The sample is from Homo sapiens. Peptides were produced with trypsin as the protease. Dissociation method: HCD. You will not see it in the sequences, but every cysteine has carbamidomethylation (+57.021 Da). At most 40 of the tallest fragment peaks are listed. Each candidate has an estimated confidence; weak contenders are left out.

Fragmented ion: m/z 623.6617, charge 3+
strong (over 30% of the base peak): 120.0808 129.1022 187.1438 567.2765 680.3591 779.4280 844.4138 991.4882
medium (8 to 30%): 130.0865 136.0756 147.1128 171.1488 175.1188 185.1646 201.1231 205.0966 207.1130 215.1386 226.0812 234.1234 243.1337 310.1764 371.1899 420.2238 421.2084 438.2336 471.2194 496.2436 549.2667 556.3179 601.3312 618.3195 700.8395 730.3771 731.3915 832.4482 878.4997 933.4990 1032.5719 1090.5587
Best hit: KTSGNLENFVVLEQYK
Est. probability: 99%
PTMs: none; Chemical formula: C84H133N21O27; Monoisotopic mass: 1867.9680 Da; Bond coverage: 10 of 15; Source protein: Lysine-specific demethylase 6A (KDM6A, O15550); Position in protein: 1364-1379; Order taken from the database: K1-L6
Fragment assignments:
120.0808  imm(F)
129.1022  y1-H2O
130.0865  y1-NH3
136.0756  imm(Y)
147.1128  y1
215.1386  int. LE-CO
243.1337  int. LE
310.1764  y2
371.1899  int. LEQ
420.2238  y3-H2O
421.2084  y3-NH3
438.2336  y3
471.2194  b5-NH3
496.2436  b9++
549.2667  y4-H2O
567.2765  y4
601.3312  b6
680.3591  y5
730.3771  b7
779.4280  y6
844.4138  b8
878.4997  y7
991.4882  b9
1090.5587  b10